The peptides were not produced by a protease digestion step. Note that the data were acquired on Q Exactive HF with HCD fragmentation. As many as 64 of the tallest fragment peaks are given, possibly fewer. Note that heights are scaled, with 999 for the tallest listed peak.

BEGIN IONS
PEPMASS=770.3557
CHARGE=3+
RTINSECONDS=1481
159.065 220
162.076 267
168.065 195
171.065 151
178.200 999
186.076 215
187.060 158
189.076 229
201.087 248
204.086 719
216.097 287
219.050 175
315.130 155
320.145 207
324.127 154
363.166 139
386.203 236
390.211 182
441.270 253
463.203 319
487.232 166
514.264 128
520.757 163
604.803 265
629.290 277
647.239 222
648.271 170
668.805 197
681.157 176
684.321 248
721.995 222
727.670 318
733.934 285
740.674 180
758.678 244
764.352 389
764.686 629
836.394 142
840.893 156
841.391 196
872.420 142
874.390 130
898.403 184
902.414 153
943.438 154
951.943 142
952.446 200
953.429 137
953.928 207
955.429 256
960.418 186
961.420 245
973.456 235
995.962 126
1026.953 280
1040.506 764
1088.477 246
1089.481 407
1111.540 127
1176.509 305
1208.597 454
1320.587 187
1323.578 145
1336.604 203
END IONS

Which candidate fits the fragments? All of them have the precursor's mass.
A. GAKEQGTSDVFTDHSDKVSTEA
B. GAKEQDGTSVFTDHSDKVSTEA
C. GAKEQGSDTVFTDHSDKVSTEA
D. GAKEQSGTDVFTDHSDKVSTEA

Option B: GAKEQDGTSVFTDHSDKVSTEA.

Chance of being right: 0.99
Marked peaks: 201.087 = y2-H2O, 320.145 = y3, 386.203 = b4, 487.232 = b10++, 514.264 = b5, 629.290 = b6, 668.805 = b13++, 727.670 = y20+++, 764.352 = parent-H2O+++, 764.686 = parent-NH3+++, 836.394 = y8, 840.893 = y16++, 841.391 = y16++ isotope, 874.390 = b9, 898.403 = y17++, 902.414 = b17++, 943.438 = b18-NH3++, 951.943 = b18++, 952.446 = b18++ isotope, 953.429 = y18-H2O++, 953.928 = y18-NH3++, 973.456 = b10, 1026.953 = y19++, 1088.477 = y10, 1336.604 = b13